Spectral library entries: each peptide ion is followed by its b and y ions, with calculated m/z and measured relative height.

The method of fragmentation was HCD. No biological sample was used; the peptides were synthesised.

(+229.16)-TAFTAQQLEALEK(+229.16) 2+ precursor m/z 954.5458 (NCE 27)
BEGIN PEAKS
331.2179:45 [b1]
376.2757:100 [y1]
402.2550:57 [b2]
505.3183:54 [y2]
549.3234:62 [b3]
618.4024:34 [y3]
650.3711:46 [b4]
689.4395:60 [y4]
721.4082:41 [b5]
818.4821:40 [y5]
849.4668:40 [b6]
931.5662:43 [y6]
977.5254:34 [b7]
1059.6248:25 [y7]
1090.6094:21 [b8]
1187.6833:18 [y8]
1219.6520:25 [b9]
1258.7205:18 [y9]
1290.6891:13 [b10]
1359.7681:20 [y10]
1403.7732:12 [b11]
1506.8365:11 [y11]
1532.8158:13 [b12]
1577.8737:7 [y12]
END PEAKS

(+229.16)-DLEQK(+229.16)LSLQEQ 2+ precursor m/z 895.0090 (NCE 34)
BEGIN PEAKS
147.0764:15 [y1]
276.1190:6 [y2]
345.1971:54 [b1]
404.1776:4 [y3]
458.2812:17 [b2]
517.2617:1 [y4]
536.8238:44 [b5²⁺]
587.3238:32 [b3]
593.3658:54 [b6²⁺]
636.8818:90 [b7²⁺]
693.4238:50 [b8²⁺]
715.3824:16 [b4]
717.3777:1 [y6]
757.4531:100 [b9²⁺]
821.9744:86 [b10²⁺]
1072.6403:10 [b5]
1074.6356:8 [y7]
1185.7244:12 [b6]
1202.6942:7 [y8]
1272.7563:9 [b7]
1331.7368:5 [y9]
1385.8405:4 [b8]
1444.8209:6 [y10]
1513.8990:3 [b9]
END PEAKS

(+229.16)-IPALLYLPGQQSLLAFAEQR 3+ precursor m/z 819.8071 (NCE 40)
BEGIN PEAKS
175.1190:14 [y1]
303.1775:23 [y2]
343.2543:65 [b1]
432.2201:5 [y3]
440.3070:3 [b2]
503.2572:13 [y4]
511.3441:24 [b3]
624.4282:75 [b4]
650.3256:21 [y5]
721.3628:31 [y6]
722.8808:2 [y13²⁺]
737.5123:100 [b5]
834.4468:31 [y7]
900.5756:61 [b6]
947.5309:13 [y8]
1013.6597:28 [b7]
1034.5629:27 [y9]
1162.6215:12 [y10]
1290.6801:3 [y11]
1347.7015:10 [y12]
1444.7543:42 [y13]
1557.8384:2 [y14]
END PEAKS

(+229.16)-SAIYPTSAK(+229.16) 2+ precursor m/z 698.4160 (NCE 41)
BEGIN PEAKS
317.2022:32 [b1]
366.7263:1 [y5²⁺]
376.2757:29 [y1]
388.2393:100 [b2]
447.3128:16 [y2]
501.3234:94 [b3]
534.3448:24 [y3]
635.3926:12 [y4]
664.3867:44 [b4]
732.4453:87 [y5]
862.4872:4 [b6]
895.5087:31 [y6]
949.5192:2 [b7]
1008.5927:5 [y7]
1020.5563:2 [b8]
1079.6299:4 [y8]
END PEAKS

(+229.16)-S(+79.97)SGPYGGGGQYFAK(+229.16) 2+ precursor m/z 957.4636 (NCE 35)
BEGIN PEAKS
376.2757:100 [y1]
397.1686:28 [b1]
447.3128:72 [y2]
484.2006:7 [b2]
541.2220:14 [b3]
594.3813:49 [y3]
687.3562:7 [y11²⁺]
715.8669:2 [y12²⁺]
757.4446:32 [y4]
801.3381:6 [b5]
858.3596:4 [b6]
885.5032:9 [y5]
915.3811:3 [b7]
942.5247:15 [y6]
972.4025:2 [b8]
999.5461:14 [y7]
1029.4240:1 [b9]
1056.5675:20 [y8]
1113.5890:30 [y9]
1157.4825:3 [b10]
1276.6523:5 [y10]
1320.5459:2 [b11]
1373.7051:13 [y11]
1430.7266:11 [y12]
1467.6144:1 [b12]
1517.7587:8 [y13]
END PEAKS

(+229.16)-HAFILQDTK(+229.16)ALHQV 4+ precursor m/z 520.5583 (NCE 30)
BEGIN PEAKS
219.6367:7 [b2²⁺]
246.1448:6 [y2]
293.1710:43 [b3²⁺]
349.7130:34 [b4²⁺]
367.2291:19 [b1]
383.2037:18 [y3]
406.2550:5 [b5²⁺]
438.2662:49 [b2]
461.2715:6 [y10³⁺]
496.2878:6 [y4]
498.9662:5 [y11³⁺]
513.3189:18 [y7²⁺]
527.7978:3 [b7²⁺]
528.6485:3 [b10³⁺]
567.3250:8 [y5]
570.8323:53 [y8²⁺]
585.3347:100 [b3]
612.0295:3 [b12³⁺]
634.8616:64 [y9²⁺]
691.4037:84 [y10²⁺]
698.4187:54 [b4]
747.9457:15 [y11²⁺]
811.5027:10 [b5]
849.0112:4 [b11²⁺]
END PEAKS

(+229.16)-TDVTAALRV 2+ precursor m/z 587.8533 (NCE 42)
BEGIN PEAKS
118.0863:3 [y1]
274.1874:12 [y2]
331.2179:19 [b1]
387.2714:6 [y3]
446.2448:100 [b2]
458.3085:7 [y4]
529.3138:25 [b8²⁺]
545.3132:33 [b3]
630.3933:54 [y6]
646.3609:46 [b4]
717.3980:77 [b5]
729.4617:53 [y7]
788.4351:75 [b6]
844.4887:13 [y8]
901.5192:16 [b7]
END PEAKS

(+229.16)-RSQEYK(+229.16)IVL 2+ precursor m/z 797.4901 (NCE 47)
BEGIN PEAKS
231.1703:17 [y2]
344.2544:100 [y3]
386.2713:42 [b1]
473.3033:17 [b2]
601.3619:12 [b3]
625.8665:26 [b6²⁺]
730.4045:27 [b4]
893.4678:57 [b5]
END PEAKS

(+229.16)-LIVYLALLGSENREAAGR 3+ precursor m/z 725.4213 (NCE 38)
BEGIN PEAKS
175.1190:66 [y1]
232.1404:8 [y2]
303.1775:7 [y3]
330.1828:7 [y6²⁺]
343.2543:99 [b1]
374.2146:42 [y4]
387.2043:66 [y7²⁺]
456.3383:63 [b2]
495.2416:7 [y9²⁺]
503.2572:22 [y5]
523.7523:12 [y10²⁺]
555.4067:67 [b3]
580.2944:16 [y11²⁺]
636.8364:8 [y12²⁺]
672.3549:15 [y13²⁺]
718.4701:92 [b4]
728.8970:15 [y14²⁺]
773.4012:9 [y7]
810.4286:54 [y15²⁺]
831.5541:56 [b5]
859.9628:62 [y16²⁺]
901.0247:11 [b14²⁺]
902.5912:100 [b6]
916.5049:75 [y17²⁺]
972.0618:11 [b16²⁺]
1000.5725:22 [b17²⁺]
1015.6753:25 [b7]
1046.4973:11 [y10]
END PEAKS

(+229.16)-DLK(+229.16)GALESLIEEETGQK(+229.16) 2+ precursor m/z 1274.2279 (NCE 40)
BEGIN PEAKS
345.1971:71 [b1]
376.2757:100 [y1]
458.2812:19 [b2]
504.3343:20 [y2]
561.3558:48 [y3]
636.8818:20 [b8²⁺]
662.4034:68 [y4]
693.4238:11 [b9²⁺]
791.4460:25 [y5]
815.5391:65 [b3]
872.5605:34 [b4]
920.4886:21 [y6]
943.5977:53 [b5]
1049.5312:34 [y7]
1056.6818:23 [b6]
1102.1329:20 [y16²⁺]
1162.6154:14 [y8]
1185.7244:39 [b7]
1272.7563:30 [b8]
1362.7314:10 [y10]
1385.8405:13 [b9]
1491.7739:11 [y11]
END PEAKS

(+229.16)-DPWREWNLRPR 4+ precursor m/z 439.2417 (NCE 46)
BEGIN PEAKS
136.5895:1 [y2²⁺]
175.1190:42 [y1]
271.1821:4 [y4²⁺]
272.1717:37 [y2]
328.2036:2 [y5²⁺]
345.1971:100 [b1]
392.7188:5 [b4²⁺]
421.2432:6 [y6²⁺]
438.2389:1 [y9³⁺]
442.2499:9 [b2]
457.2401:3 [b5²⁺]
470.5898:4 [y10³⁺]
485.7645:4 [y7²⁺]
550.2798:1 [b6²⁺]
607.3012:2 [b7²⁺]
628.3292:4 [b3]
655.3998:2 [y5]
END PEAKS

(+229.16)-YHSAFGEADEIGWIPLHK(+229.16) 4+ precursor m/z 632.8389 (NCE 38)
BEGIN PEAKS
257.1710:37 [y2²⁺]
265.6499:22 [b2²⁺]
309.1659:42 [b3²⁺]
313.7130:5 [y3²⁺]
344.6844:23 [b4²⁺]
362.2394:39 [y4²⁺]
376.2757:40 [y1]
393.2336:10 [b1]
418.2186:8 [b5²⁺]
418.7814:6 [y5²⁺]
446.7294:17 [b6²⁺]
511.2507:22 [b7²⁺]
513.3347:38 [y2]
530.2924:15 [b2]
540.3318:8 [y7²⁺]
546.7692:8 [b8²⁺]
596.8738:2 [y8²⁺]
604.2827:42 [b9²⁺]
617.3245:13 [b3]
626.4187:10 [y3]
661.3951:3 [y9²⁺]
668.8040:32 [b10²⁺]
688.3616:21 [b4]
718.9086:2 [y10²⁺]
723.4715:100 [y4]
725.3460:3 [b11²⁺]
753.8568:9 [b12²⁺]
835.4300:7 [b5]
836.5555:9 [y5]
892.4515:6 [b6]
1021.4941:4 [b7]
1079.6564:6 [y7]
1092.5311:3 [b8]
1207.5581:3 [b9]
1336.6007:3 [b10]
1506.7063:3 [b12]
END PEAKS